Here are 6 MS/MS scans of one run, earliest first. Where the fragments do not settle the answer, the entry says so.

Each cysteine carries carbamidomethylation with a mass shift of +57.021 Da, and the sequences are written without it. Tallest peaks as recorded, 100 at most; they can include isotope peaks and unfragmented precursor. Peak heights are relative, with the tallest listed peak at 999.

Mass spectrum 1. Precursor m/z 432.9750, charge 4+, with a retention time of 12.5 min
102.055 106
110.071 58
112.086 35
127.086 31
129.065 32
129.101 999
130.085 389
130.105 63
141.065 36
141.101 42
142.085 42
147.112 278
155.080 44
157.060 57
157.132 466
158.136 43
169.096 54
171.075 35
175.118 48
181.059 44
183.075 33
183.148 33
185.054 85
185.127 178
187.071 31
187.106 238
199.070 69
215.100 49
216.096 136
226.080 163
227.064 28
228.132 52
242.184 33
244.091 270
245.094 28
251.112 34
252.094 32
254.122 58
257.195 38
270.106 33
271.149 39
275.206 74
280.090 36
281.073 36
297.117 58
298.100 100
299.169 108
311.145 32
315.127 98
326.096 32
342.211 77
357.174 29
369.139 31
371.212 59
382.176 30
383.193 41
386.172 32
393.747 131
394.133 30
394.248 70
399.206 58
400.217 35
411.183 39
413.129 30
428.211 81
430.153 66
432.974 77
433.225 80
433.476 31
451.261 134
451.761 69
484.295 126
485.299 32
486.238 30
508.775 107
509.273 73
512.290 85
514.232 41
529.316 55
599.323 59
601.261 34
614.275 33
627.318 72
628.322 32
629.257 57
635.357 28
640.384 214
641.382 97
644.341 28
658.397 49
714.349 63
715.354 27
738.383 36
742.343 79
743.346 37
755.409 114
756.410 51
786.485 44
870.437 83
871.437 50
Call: ALNEADVDN[Deamidated]NRGALKK
P(correct): 0.98
Calculated mass: 1727.8802 Da | Mass error: -5.4 ppm | Share of listed intensity explained: 50%
Fragment matches:
147.112 y1
275.206 y2
786.485 y7
393.747 y7++
451.261 y8++
508.775 y9++
185.127 b2
299.169 b3
428.211 b4
614.275 b6
129.101 y1-H2O
130.085 y1-NH3
257.195 y2-H2O
411.183 b4-NH3
157.132 a2
400.217 a4
432.974 precursor++++
297.117 internal-NEA-H2O
315.127 internal-NEA
357.174 internal-LNE
386.172 internal-N[Deamidated]NR
399.206 internal-NRGA
430.153 internal-NEAD
102.055 immonium E
112.086 immonium R-NH3
130.105 y1-H2O 13C
158.136 a2 13C
394.248 y7++ 13C
433.225 precursor++++ 13C
433.476 precursor++++ 13C2
451.761 y8++ 13C
509.273 y9++ 13C

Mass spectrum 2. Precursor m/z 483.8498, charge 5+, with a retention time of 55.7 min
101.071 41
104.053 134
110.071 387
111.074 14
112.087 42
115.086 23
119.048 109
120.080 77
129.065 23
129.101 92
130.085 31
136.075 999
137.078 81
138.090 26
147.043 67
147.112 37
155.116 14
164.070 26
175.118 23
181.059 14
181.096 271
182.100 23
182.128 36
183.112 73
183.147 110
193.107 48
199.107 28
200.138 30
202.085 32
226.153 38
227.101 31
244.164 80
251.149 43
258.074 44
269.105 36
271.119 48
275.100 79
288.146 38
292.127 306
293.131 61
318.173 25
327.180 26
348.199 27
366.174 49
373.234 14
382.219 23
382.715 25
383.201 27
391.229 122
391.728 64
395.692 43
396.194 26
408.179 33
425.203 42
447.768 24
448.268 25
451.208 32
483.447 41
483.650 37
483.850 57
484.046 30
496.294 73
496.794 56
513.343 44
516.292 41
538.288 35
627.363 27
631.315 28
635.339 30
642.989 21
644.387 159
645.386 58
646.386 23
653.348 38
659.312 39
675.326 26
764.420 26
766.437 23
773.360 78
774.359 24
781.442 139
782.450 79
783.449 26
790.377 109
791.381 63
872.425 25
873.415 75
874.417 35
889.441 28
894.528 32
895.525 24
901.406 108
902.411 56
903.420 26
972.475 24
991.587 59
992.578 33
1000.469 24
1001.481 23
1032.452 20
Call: YQVPERFEGGQMPLHMRLPK with an M+2 precursor
P(correct): 0.99
Calculated mass: 2412.2195 Da | Share of listed intensity explained: 65%
Fragment matches:
147.112 y1
244.164 y2
513.343 y4
644.387 y5
781.442 y6
391.229 y6++
894.528 y7
447.768 y7++
991.587 y8
496.294 y8++
292.127 b2
129.101 y1-H2O
130.085 y1-NH3
226.153 y2-H2O
627.363 y5-NH3
764.420 y6-NH3
382.715 y6-NH3++
275.100 b2-NH3
483.447 precursor^5
199.107 internal-PE-CO
227.101 internal-PE
251.149 internal-LH
269.105 internal-HM
288.146 internal-MR
348.199 internal-PLH
383.201 internal-PER
425.203 internal-HMR
538.288 internal-LHMR
635.339 internal-PLHMR
659.312 internal-PERFE
101.071 immonium Q
104.053 immonium M
110.071 immonium H
112.087 immonium R-NH3
120.080 immonium F
136.075 immonium Y
111.074 immonium H 13C
137.078 immonium Y 13C
293.131 b2 13C
391.728 y6++ 13C
448.268 y7++ 13C
483.650 precursor^5 13C
483.850 precursor^5 13C2
484.046 precursor^5 13C3
496.794 y8++ 13C
645.386 y5 13C
646.386 y5 13C2
782.450 y6 13C
783.449 y6 13C2
895.525 y7 13C

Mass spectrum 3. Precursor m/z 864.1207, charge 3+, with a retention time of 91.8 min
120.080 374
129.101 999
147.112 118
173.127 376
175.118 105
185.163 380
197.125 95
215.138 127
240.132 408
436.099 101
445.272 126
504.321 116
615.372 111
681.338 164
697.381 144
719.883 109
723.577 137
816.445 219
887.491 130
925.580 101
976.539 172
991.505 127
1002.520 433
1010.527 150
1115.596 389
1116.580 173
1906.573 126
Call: EKTM[Oxidation]TERLLNELLDASNGLGAAVK with an M+1 precursor
P(correct): 0.90
Calculated mass: 2588.3480 Da | Share of listed intensity explained: 52%
Fragment matches:
147.112 y1
445.272 y5
615.372 y7
816.445 y9
887.491 y10
1002.520 y11
1115.596 y12
681.338 b11++
129.101 y1-H2O
240.132 b2-H2O

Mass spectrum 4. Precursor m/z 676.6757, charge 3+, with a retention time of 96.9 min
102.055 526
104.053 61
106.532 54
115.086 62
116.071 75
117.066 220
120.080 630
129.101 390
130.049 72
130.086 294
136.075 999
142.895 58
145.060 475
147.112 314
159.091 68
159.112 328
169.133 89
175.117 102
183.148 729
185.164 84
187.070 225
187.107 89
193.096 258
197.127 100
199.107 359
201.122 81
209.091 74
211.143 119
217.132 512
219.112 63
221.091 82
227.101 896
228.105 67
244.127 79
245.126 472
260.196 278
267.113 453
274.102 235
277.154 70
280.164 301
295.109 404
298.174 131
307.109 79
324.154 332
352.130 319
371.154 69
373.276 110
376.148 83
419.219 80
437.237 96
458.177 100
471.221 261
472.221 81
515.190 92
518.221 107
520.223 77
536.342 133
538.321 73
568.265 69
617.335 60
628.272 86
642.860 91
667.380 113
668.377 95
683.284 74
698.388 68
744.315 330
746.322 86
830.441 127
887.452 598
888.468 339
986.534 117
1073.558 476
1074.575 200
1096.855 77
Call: SGEPFPEPISVGYMYILK with an M+1 precursor
P(correct): 0.99
Calculated mass: 2026.0122 Da | Share of listed intensity explained: 52%
Fragment matches:
147.112 y1
260.196 y2
373.276 y3
536.342 y4
667.380 y5
830.441 y6
887.452 y7
986.534 y8
1073.558 y9
145.060 b2
274.102 b3
371.154 b4
518.221 b5
744.315 b7
129.101 y1-H2O
130.086 y1-NH3
117.066 a2
244.127 internal-SVG
280.164 internal-PIS-H2O
298.174 internal-PIS
324.154 internal-PEP
352.130 internal-GYM
437.237 internal-PEPI
471.221 internal-EPFP
515.190 internal-GYMY
102.055 immonium E
104.053 immonium M
120.080 immonium F
136.075 immonium Y
472.221 internal-EPFP 13C
668.377 y5 13C

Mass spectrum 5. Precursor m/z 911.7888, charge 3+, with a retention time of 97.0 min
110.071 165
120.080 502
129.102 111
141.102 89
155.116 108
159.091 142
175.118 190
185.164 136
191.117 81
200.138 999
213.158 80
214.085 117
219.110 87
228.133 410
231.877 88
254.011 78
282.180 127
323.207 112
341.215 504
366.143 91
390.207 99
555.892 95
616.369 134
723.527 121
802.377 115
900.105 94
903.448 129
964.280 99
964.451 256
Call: NLLVAFM[Oxidation]PWEGHNYEDAIILSQR with an M+1 precursor
P(correct): 0.80
Other contenders: another sequence or form (0.20)
Fragment matches:
175.118 y1
390.207 y3
616.369 y5
964.451 y16++
228.133 b2
341.215 b3
323.207 b3-H2O
200.138 a2
185.164 internal-LV-CO
191.117 internal-AF-CO
213.158 internal-LV
219.110 internal-AF
366.143 internal-AFM[Oxidation]
110.071 immonium H
120.080 immonium F
159.091 immonium W

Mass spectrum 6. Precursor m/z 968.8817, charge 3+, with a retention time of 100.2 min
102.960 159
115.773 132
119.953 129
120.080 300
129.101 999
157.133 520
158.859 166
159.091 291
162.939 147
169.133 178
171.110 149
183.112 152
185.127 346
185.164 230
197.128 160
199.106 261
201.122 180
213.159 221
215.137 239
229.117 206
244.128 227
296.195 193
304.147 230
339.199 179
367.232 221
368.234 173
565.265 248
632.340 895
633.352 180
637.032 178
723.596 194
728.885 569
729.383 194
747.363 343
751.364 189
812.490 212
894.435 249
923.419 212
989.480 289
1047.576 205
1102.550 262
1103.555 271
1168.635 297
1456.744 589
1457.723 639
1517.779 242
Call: VLDKLLELVEVPVPEKLLEDEINTR with an M+1 precursor
P(correct): 0.60
Other contenders: another sequence or form (0.40)
Fragment matches:
632.340 y5
747.363 y6
989.480 y8
1102.550 y9
1456.744 y12
728.885 y12++
213.159 b2
185.164 a2
296.195 internal-VPV
729.383 y12++ 13C
1103.555 y9 13C

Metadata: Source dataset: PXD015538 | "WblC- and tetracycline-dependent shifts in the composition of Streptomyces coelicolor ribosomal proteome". The sample was sourced from Streptomyces coelicolor A3(2). Experimental condition: strain: A3(2); material: 70S ribosome fraction; genotype: wild type; treatment: untreated. Proteolytic enzyme: trypsin. Spectra from Q Exactive, fragmentation method HCD.